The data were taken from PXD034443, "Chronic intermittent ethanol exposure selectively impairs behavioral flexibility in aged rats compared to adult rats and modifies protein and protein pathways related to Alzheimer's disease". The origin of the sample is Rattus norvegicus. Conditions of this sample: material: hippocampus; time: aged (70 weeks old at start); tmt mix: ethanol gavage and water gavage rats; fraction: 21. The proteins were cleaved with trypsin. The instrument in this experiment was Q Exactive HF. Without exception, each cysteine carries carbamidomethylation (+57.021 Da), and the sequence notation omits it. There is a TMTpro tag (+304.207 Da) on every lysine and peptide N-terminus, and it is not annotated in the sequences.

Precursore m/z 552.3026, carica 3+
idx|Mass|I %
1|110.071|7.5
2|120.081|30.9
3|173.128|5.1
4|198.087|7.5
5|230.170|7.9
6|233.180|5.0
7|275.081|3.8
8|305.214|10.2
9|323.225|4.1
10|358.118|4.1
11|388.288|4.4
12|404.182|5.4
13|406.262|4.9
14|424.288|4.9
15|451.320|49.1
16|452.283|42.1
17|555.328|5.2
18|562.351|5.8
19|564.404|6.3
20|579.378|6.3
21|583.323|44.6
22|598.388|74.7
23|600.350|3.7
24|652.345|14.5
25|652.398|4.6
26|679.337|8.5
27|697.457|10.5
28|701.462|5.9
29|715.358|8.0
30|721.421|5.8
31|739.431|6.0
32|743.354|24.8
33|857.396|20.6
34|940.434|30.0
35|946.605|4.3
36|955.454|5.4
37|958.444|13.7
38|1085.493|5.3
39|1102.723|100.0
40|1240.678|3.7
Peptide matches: {"FMCNTVFK": "99%"}
Modified residues: only the fixed ones; Calculated monoisotopic mass: 1653.8868 Da; Explained intensity: 61%; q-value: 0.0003; Precursor neutral mass: 1653.886 Da; Residues the ladder does not order: none
Fragment annotation: 120.081 -> imm F, 275.081 -> int(CN), 305.214 -> whole tag, 424.288 -> a1, 451.320 -> y1, 452.283 -> b1, 555.328 -> a2, 583.323 -> b2, 598.388 -> y2, 697.457 -> y3, 715.358 -> a3, 743.354 -> b3, 857.396 -> b4, 940.434 -> b5-H2O, 958.444 -> b5